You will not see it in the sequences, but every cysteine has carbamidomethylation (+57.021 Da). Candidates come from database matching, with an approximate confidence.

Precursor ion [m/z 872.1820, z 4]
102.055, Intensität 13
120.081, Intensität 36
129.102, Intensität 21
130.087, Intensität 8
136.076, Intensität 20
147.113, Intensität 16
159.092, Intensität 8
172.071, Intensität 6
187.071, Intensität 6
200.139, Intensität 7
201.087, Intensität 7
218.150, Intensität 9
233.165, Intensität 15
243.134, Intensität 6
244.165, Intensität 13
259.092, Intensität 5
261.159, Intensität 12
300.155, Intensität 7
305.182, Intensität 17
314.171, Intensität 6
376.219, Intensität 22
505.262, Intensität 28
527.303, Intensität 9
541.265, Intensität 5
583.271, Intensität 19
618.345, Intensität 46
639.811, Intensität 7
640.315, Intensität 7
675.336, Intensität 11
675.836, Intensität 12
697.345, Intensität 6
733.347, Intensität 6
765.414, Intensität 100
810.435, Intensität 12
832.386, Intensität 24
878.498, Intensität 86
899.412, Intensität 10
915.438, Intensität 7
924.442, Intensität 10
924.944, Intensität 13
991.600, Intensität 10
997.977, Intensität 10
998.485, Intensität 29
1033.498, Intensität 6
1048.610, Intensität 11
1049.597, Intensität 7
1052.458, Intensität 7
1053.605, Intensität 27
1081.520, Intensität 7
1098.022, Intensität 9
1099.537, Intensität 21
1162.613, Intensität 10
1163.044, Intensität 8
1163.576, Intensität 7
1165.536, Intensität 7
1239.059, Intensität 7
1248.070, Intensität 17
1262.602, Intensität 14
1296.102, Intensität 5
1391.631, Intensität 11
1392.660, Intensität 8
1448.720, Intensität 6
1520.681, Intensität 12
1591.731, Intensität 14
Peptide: ADLEAQRDVTYEEAKQFAEENGLLFLEASAK
Match probability: 0.99
Error: -0.3 ppm
Bond coverage: 22 of 30
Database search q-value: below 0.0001
Organism: Mus musculus
Observed mass: 3484.699 Da
Order taken from the database: A1-D2, E4-V9, K15-Q16, E20-N21
Assignments:
102.055, Intensität 13 = imm E
120.081, Intensität 36 = imm F
129.102, Intensität 21 = y1-18
130.087, Intensität 8 = y1-17
136.076, Intensität 20 = imm Y
147.113, Intensität 16 = y1
159.092, Intensität 8 = ?
172.071, Intensität 6 = int NG
187.071, Intensität 6 = b2
200.139, Intensität 7 = y2-18
201.087, Intensität 7 = int EA
218.150, Intensität 9 = y2
233.165, Intensität 15 = int LF-28
243.134, Intensität 6 = int LE
244.165, Intensität 13 = ?
259.092, Intensität 5 = int EE
261.159, Intensität 12 = int LF
300.155, Intensität 7 = b3
305.182, Intensität 17 = y3
314.171, Intensität 6 = int LEA
376.219, Intensität 22 = y4
505.262, Intensität 28 = y5
527.303, Intensität 9 = ?
541.265, Intensität 5 = b10-18(2+)
583.271, Intensität 19 = ?
618.345, Intensität 46 = y6
639.811, Intensität 7 = ?
640.315, Intensität 7 = ?
675.336, Intensität 11 = ?
675.836, Intensität 12 = ?
697.345, Intensität 6 = ?
733.347, Intensität 6 = ?
765.414, Intensität 100 = y7
810.435, Intensität 12 = ?
832.386, Intensität 24 = b22(3+)
878.498, Intensität 86 = y8
899.412, Intensität 10 = ?
915.438, Intensität 7 = b16-18(2+)
924.442, Intensität 10 = b16(2+)
924.944, Intensität 13 = b16(2+)+i
991.600, Intensität 10 = ?
997.977, Intensität 10 = b17(2+)
998.485, Intensität 29 = b9
1033.498, Intensität 6 = b18(2+)
1048.610, Intensität 11 = y10
1049.597, Intensität 7 = ?
1052.458, Intensität 7 = ?
1053.605, Intensität 27 = ?
1081.520, Intensität 7 = b10-18
1098.022, Intensität 9 = b19(2+)
1099.537, Intensität 21 = b10
1162.613, Intensität 10 = ?
1163.044, Intensität 8 = ?
1163.576, Intensität 7 = ?
1165.536, Intensität 7 = ?
1239.059, Intensität 7 = b22-18(2+)
1248.070, Intensität 17 = b22(2+)
1262.602, Intensität 14 = b11
1296.102, Intensität 5 = b23-17(2+)
1391.631, Intensität 11 = b12
1392.660, Intensität 8 = ?
1448.720, Intensität 6 = ?
1520.681, Intensität 12 = b13
1591.731, Intensität 14 = b14

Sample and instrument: Origin (species): Mus musculus. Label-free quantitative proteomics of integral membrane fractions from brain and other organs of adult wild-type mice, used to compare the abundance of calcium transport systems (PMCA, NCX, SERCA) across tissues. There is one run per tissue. Experimental condition: genotype: wild type; material: forebrain; extract: integral membrane fraction (carbonate-extracted); time: adult. The digest was prepared with trypsin.